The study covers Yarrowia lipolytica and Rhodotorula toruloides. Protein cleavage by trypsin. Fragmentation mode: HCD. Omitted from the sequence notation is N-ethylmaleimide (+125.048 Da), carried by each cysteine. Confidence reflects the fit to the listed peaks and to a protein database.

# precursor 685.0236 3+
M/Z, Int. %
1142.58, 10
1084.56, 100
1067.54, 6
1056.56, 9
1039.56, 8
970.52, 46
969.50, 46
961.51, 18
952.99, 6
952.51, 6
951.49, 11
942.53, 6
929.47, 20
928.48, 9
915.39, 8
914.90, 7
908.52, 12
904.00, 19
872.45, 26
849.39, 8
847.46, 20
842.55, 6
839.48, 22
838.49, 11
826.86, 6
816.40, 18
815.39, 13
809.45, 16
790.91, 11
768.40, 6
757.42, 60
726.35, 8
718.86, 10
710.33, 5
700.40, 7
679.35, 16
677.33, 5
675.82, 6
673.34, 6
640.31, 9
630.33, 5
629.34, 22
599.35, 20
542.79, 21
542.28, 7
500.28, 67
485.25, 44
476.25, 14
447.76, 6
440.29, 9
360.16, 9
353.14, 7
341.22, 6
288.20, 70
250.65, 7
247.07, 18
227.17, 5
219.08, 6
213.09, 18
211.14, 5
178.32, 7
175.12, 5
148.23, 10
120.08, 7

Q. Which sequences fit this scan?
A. MDLLRPLMNPDGTVPDLR
How sure: 99%
Next best: none in contention

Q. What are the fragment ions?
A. [(175.12, "y(1)"), (211.14, "internal-PL"), (213.09, "internal-PD"), (219.08, "a(2)"), (227.17, "internal-LL"), (247.07, "b(2)"), (250.65, "y(4) 2+"), (288.20, "y(2)"), (360.16, "b(3)"), (476.25, "y(9)-H2O 2+"), (485.25, "y(9) 2+"), (500.28, "y(4)"), (542.28, "y(10) 2+"), (542.79, "b(9) 2+"), (599.35, "y(5)"), (629.34, "b(5)"), (640.31, "b(11)-NH3 2+"), (677.33, "b(12) 2+"), (679.35, "parent-NH3 3+"), (700.40, "y(6)"), (718.86, "b(13)-H2O 2+"), (757.42, "y(7)"), (790.91, "y(14) 2+"), (839.48, "b(7)"), (847.46, "y(15) 2+"), (872.45, "y(8)"), (904.00, "y(16) 2+"), (942.53, "a(8)"), (951.49, "y(9)-H2O"), (952.51, "b(8)-H2O"), (961.51, "y(17) 2+"), (969.50, "y(9)"), (970.52, "b(8)"), (1067.54, "b(9)-NH3"), (1084.56, "b(9)")]

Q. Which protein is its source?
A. Acyl-CoA thioester hydrolase (Rt10032_c18g5941, A0A511KQX7, Rhodotorula toruloides), residues 209 to 226 (shared; other genes: 2).

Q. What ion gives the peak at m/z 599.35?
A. At m/z 599.35 the ion is y(5), which denotes the last 5 residues (VPDLR), charge 1+.

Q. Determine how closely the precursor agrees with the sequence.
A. Theoretical m/z = 685.0238, thus error = -0.3 ppm.

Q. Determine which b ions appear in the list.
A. b2, b3, b5, b7, b8, b9 and b12.